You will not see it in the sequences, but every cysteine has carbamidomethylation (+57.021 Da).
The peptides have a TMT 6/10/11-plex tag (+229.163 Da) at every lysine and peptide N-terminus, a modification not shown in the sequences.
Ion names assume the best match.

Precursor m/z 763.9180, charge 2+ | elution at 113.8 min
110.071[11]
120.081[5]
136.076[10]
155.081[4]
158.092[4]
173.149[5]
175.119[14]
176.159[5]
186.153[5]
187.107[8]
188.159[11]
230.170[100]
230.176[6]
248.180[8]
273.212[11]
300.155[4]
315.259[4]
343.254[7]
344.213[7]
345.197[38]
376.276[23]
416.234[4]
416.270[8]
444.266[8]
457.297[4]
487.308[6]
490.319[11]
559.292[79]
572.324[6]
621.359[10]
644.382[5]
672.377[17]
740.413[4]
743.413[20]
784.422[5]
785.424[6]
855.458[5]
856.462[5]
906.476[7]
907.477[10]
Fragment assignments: y1 +K (376.276) | y2 +N (490.319) | y3 +M (621.359) | y4 +Y (784.422) | y5 +A (855.458) | b1 +D (345.197) | b2 +V (444.266) | b3 +D (559.292) | b4 +I (672.377) | b5 +A (743.413) | b6 +Y (906.476) | a2 (416.270) | a4 (644.382) | internal DIA (300.155) | imm Y (136.076) | tag ion (230.170) | y5 M+1 (856.462)
Sequence: DVDIAYMNK (very strong, 99%)
PTMs: only the fixed ones
Formula: C62[13C]8H113N13[15N]2O20S
Precursor error: -0.1 ppm
Matched intensity: 70%
Neutral mass: 1525.821 Da
Order taken from the database: none

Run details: The sample analysed here came from Sus scrofa domesticus. Sample details: material: lung tissue; tmt mix: control and hydrogen sulfide inhalation lung samples; fraction: fraction 4. The proteins had been digested by trypsin. Spectra were acquired by HCD fragmentation; the instrument was Orbitrap Fusion Lumos.